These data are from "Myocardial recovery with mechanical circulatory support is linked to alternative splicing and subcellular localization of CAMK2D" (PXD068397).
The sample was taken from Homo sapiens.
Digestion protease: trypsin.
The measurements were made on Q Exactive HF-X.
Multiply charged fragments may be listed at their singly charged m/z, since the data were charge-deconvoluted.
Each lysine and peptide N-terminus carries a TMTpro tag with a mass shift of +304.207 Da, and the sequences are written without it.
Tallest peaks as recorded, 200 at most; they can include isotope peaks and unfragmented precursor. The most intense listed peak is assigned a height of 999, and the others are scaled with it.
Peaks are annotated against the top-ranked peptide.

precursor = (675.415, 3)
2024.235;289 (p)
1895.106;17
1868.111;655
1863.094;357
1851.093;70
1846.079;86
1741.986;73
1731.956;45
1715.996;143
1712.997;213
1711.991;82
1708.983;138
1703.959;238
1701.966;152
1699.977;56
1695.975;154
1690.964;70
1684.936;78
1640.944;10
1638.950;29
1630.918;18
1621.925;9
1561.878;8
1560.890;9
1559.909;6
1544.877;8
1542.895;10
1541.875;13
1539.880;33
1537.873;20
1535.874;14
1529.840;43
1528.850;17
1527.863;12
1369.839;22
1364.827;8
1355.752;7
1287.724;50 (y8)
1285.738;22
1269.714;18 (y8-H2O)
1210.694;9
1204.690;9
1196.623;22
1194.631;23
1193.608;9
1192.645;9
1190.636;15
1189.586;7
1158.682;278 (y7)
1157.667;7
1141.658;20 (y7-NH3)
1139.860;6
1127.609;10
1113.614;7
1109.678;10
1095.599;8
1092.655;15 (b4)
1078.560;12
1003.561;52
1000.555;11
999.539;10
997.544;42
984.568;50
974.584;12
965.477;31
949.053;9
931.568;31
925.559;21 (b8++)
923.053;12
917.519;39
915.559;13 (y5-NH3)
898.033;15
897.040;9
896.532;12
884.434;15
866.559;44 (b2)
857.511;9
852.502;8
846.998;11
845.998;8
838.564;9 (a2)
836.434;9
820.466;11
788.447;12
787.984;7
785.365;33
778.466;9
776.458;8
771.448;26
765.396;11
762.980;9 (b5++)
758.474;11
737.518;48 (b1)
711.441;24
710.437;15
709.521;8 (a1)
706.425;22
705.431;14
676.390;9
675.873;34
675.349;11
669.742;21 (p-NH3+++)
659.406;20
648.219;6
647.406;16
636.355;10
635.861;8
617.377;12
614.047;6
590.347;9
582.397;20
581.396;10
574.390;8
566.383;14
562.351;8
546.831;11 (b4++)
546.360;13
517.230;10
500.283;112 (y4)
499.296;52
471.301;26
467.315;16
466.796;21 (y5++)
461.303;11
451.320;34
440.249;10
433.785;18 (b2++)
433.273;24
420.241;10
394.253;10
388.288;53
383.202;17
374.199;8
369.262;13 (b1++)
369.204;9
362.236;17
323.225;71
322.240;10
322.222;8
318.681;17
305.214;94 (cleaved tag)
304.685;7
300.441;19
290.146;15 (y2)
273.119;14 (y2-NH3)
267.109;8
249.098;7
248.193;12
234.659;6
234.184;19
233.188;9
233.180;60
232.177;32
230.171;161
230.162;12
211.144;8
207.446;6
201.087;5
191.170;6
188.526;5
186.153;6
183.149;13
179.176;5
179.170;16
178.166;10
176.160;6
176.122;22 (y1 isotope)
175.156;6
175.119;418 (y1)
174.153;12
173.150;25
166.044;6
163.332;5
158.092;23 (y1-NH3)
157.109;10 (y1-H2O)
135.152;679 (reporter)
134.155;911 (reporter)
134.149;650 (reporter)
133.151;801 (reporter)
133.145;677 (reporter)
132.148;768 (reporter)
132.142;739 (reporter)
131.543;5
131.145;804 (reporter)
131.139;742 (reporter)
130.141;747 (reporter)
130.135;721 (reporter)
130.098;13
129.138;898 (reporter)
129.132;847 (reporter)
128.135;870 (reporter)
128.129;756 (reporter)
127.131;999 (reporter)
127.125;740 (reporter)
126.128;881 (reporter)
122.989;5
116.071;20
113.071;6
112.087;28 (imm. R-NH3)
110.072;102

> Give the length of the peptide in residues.
Residues: 9.

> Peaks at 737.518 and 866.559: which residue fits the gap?
gap=129.041; residue=glutamate (E); residue mass=129.043

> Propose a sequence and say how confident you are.
KEPEKPIDR (almost certain)

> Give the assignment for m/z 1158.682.
m/z 1158.682 is assigned as y7, that is, the last 7 residues (PEKPIDR), charge 1+.

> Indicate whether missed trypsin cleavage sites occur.
1; cleavage was missed after K1.